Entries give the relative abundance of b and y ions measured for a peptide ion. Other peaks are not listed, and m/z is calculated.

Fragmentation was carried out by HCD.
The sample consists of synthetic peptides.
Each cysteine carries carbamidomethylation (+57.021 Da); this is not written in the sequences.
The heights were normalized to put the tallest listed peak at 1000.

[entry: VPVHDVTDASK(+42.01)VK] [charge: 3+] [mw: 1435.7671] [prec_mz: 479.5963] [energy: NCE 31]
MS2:
(147.113 120) <y1+>
(197.128 90) <b2+>
(246.181 170) <y2+>
(252.163 10) <y4++>
(274.645 230) <b5++>
(287.682 40) <y5++>
(324.179 50) <b6++>
(395.719 30) <y7++>
(416.287 190) <y3+>
(432.217 80) <b8++>
(433.256 40) <b4+>
(503.319 630) <y4+>
(548.283 540) <b5+>
(571.296 1000) <y10++>
(574.356 600) <y5+>
(620.830 140) <y11++>
(647.351 150) <b6+>
(669.357 650) <y12++>
(689.383 720) <y6+>
(748.399 10) <b7+>
(790.430 510) <y7+>
(863.426 110) <b8+>
(889.499 170) <y8+>
(934.463 10) <b9+>
(1004.526 310) <y9+>
(1141.585 100) <y10+>
(1191.600 20) <b11+>
$$$$

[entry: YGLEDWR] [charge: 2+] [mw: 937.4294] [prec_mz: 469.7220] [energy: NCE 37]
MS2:
(175.119 140) <y1+>
(221.092 130) <b2+>
(361.198 1000) <y2+>
(476.225 100) <y3+>
(605.268 150) <y4+>
(718.352 100) <y5+>
(775.373 430) <y6+>
$$$$

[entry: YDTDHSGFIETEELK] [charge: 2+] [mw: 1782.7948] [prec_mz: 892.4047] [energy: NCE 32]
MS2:
(147.113 700) <y1+>
(260.197 890) <y2+>
(279.098 300) <b2+>
(380.145 60) <b3+>
(389.239 270) <y3+>
(495.172 90) <b4+>
(518.282 160) <y4+>
(533.277 50) <y9++>
(583.243 60) <b10++>
(619.330 430) <y5+>
(632.231 490) <b5+>
(645.322 530) <y11++>
(702.836 160) <y12++>
(719.263 410) <b6+>
(748.372 290) <y6+>
(753.360 550) <y13++>
(762.810 60) <b13++>
(776.285 150) <b7+>
(810.873 190) <y14++>
(861.456 230) <y7+>
(923.353 470) <b8+>
(1036.437 350) <b9+>
(1065.546 540) <y9+>
(1152.578 1000) <y10+>
(1165.480 390) <b10+>
(1266.527 120) <b11+>
(1289.637 200) <y11+>
(1395.570 210) <b12+>
(1524.613 400) <b13+>
(1637.697 90) <b14+>
$$$$

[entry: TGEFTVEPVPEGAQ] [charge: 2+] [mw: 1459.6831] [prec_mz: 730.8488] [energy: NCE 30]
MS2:
(147.076 420) <y1+>
(159.076 80) <b2+>
(218.114 100) <y2+>
(275.135 80) <y3+>
(288.119 1000) <b3+>
(404.178 200) <y4+>
(435.187 670) <b4+>
(501.230 1000) <y5+>
(536.235 380) <b5+>
(600.299 30) <y6+>
(635.304 100) <b6+>
(697.352 140) <y7+>
(764.346 70) <b7+>
(826.394 60) <y8+>
(861.399 30) <b8+>
(960.467 80) <b9+>
(1314.621 10) <b13+>
$$$$

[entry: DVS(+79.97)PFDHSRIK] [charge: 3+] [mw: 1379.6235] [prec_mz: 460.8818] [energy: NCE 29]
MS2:
(147.113 320) <y1+>
(215.103 200) <b2+>
(260.197 120) <y2+>
(320.698 150) <y5++>
(378.212 130) <y6++>
(451.746 290) <y7++>
(500.272 1000) <y8++>
(503.330 170) <y4+>
(583.771 170) <y9++>
(633.306 280) <y10++>
(640.389 270) <y5+>
(755.416 350) <y6+>
(902.484 80) <y7+>
$$$$

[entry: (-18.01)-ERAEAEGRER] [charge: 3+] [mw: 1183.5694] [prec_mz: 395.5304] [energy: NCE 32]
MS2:
(175.119 250) <y1+>
(230.635 10) <y3++>
(234.614 30) <b4++>
(259.146 1000) <y4++>
(268.140 140) <b2+>
(304.162 70) <y2+>
(323.667 40) <y5++>
(339.178 90) <b3+>
(359.186 350) <y6++>
(423.707 180) <y7++>
(441.215 200) <b8++>
(459.225 620) <y8++>
(468.220 360) <b4+>
(505.736 70) <b9++>
(517.284 10) <y4+>
(539.257 220) <b5+>
(668.300 210) <b6+>
(725.321 20) <b7+>
$$$$

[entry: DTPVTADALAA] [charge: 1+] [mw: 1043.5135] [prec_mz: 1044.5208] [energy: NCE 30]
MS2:
(314.135 240) <b3+>
(413.203 500) <b4+>
(514.251 210) <b5+>
(585.288 260) <b6+>
(700.315 240) <b7+>
(771.352 1000) <b8+>
(884.436 540) <b9+>
(955.473 120) <b10+>
$$$$